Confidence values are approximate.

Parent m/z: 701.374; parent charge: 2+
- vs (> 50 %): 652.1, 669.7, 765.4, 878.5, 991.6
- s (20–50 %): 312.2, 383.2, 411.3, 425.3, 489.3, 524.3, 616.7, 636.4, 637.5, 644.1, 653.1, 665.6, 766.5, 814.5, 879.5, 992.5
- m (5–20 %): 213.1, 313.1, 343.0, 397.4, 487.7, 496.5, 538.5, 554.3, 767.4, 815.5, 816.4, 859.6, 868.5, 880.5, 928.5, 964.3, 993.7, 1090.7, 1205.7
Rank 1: VPDVILEM(ox)NSLR, 99%
Calculated monoisotopic mass: 1400.7334 Da
Cleavages seen: 8 of 11
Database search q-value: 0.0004
Observed mass: 1400.733 Da
What each peak is:
312.2 b3
383.2 a4 or y6++
411.3 b4
489.3 y4
496.5 y8++
524.3 b5
636.4 y5
637.5 b6
652.1 y11++
765.4 y6
878.5 y7
879.5 y7 M+1
991.6 y8
992.5 y8 M+1
1090.7 y9
1205.7 y10

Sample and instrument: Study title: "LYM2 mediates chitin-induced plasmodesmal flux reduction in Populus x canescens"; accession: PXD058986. Origin (species): Populus tremula x Populus alba. Proteolytic enzyme: trypsin. Spectra were acquired on LTQ Orbitrap Velos. Fragments were measured at unit resolution, so match them within 0.5 m/z.